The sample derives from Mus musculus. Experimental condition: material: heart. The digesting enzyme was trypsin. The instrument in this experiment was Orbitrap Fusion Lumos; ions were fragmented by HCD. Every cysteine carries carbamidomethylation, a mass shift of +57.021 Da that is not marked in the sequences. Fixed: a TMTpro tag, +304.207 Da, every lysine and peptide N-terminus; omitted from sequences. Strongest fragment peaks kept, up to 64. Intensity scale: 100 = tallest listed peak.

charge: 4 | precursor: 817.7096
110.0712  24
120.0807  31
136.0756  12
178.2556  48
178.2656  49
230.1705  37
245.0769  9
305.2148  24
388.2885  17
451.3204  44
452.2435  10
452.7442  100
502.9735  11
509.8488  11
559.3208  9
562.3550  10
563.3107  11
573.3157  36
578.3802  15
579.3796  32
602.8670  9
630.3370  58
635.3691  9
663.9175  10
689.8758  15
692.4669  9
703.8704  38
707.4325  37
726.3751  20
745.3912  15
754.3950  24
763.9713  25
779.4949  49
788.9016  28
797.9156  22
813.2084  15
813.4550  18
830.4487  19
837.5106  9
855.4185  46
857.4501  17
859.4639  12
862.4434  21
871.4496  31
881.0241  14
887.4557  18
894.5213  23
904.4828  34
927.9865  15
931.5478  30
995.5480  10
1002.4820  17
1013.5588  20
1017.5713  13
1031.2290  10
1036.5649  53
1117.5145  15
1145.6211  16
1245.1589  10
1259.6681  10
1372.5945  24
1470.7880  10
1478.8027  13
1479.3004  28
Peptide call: QREADIQNFTSFISKDSIQK
Confidence: 0.98
Lower-ranked matches: nothing close
Formula: C126[13C]21H238N32[15N]6O44; Cleavages seen: 15 of 19; Protein: Enoyl-CoA delta isomerase 1, mitochondrial (Eci1, P42125); Position in protein: 256-275; Organism: Mus musculus; Measured neutral mass: 3266.809 Da
Fragment assignments:
110.0712  24 <none>
120.0807  31 <immonium F>
136.0756  12 <none>
178.2556  48 <none>
178.2656  49 <none>
230.1705  37 <none>
245.0769  9 <none>
305.2148  24 <cleaved tag>
388.2885  17 <none>
451.3204  44 <y1>
452.2435  10 <none>
452.7442  100 <b5^2>
502.9735  11 <none>
509.8488  11 <none>
559.3208  9 <none>
562.3550  10 <y2-NH3>
563.3107  11 <none>
573.3157  36 <b7^2>
578.3802  15 <none>
579.3796  32 <y2>
602.8670  9 <none>
630.3370  58 <b8^2>
635.3691  9 <int(SKD)>
663.9175  10 <y6^2>
689.8758  15 <none>
692.4669  9 <y3>
703.8704  38 <b9^2>
707.4325  37 <y7^2>
726.3751  20 <none>
745.3912  15 <b10-H2O^2>
754.3950  24 <b10^2>
763.9713  25 <y8^2>
779.4949  49 <y4>
788.9016  28 <b11-H2O^2>
797.9156  22 <b11^2>
813.2084  15 <p-H2O^4>
813.4550  18 <p-NH3^4>
830.4487  19 <b16^3>
837.5106  9 <y9^2>
855.4185  46 <none>
857.4501  17 <none>
859.4639  12 <b17^3>
862.4434  21 <b12-H2O^2>
871.4496  31 <b12^2>
881.0241  14 <y10^2>
887.4557  18 <b5-NH3>
894.5213  23 <y5>
904.4828  34 <b5>
927.9865  15 <b13^2>
931.5478  30 <y11^2>
995.5480  10 <none>
1002.4820  17 <none>
1013.5588  20 <none>
1017.5713  13 <b6>
1031.2290  10 <none>
1036.5649  53 <none>
1117.5145  15 <none>
1145.6211  16 <b7>
1245.1589  10 <b16^2>
1259.6681  10 <b8>
1372.5945  24 <none>
1470.7880  10 <none>
1478.8027  13 <none>
1479.3004  28 <none>